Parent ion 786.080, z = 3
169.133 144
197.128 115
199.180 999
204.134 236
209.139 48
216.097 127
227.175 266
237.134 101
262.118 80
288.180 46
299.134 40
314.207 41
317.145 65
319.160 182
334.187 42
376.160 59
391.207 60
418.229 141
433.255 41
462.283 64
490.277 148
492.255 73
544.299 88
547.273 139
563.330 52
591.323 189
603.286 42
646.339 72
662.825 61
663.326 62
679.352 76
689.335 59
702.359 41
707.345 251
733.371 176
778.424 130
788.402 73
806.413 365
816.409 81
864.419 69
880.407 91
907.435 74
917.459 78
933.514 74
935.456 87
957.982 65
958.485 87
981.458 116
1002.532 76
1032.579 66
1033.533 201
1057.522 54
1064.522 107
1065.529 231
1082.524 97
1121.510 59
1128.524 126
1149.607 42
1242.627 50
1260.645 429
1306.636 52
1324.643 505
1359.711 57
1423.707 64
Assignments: 169.133 int. PV-CO, 197.128 int. PV, 199.180 a2, 204.134 y2, 209.139 int. VH-CO, 216.097 int. SQ, 227.175 b2, 237.134 int. VH, 299.134 int. SQT-H2O, 314.207 b3, 317.145 int. SQT, 319.160 y3, 334.187 int. PVH, 391.207 int. GPVH, 418.229 y4, 433.255 int. PVHV, 547.273 y5, 646.339 y6, 662.825 y12²⁺, 663.326 y12²⁺+i, 733.371 y7, 816.409 y8-CH4SO, 880.407 y8, 917.459 y9-CH4SO, 933.514 b9, 957.982 y18²⁺, 958.485 y18²⁺+i, 981.458 y9, 1032.579 b10, 1033.533 y20-CH4SO²⁺, 1064.522 y10-CH4SO, 1065.529 y20²⁺, 1128.524 y10, 1260.645 y12-CH4SO, 1306.636 y12-H2O, 1324.643 y12, 1359.711 y13-CH4SO, 1423.707 y13
Candidates:
- LISQTGPVHVPVFTM(ox)SVEVDGK - 0.99
PTMs: oxidation on M15 | Chemical formula: C105H170N26O33S | Calculated mass: 2355.2144 Da | Intensity explained: 70% | Bonds covered: 14 of 21 | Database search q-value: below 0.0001 | Measured neutral mass: 2355.218 Da | Stretches of unproven order: T5-H9, P11-V12, G21-K22

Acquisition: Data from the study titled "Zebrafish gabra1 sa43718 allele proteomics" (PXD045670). The sample is from Danio rerio. Peptides were produced with trypsin as the protease. Run on Q Exactive.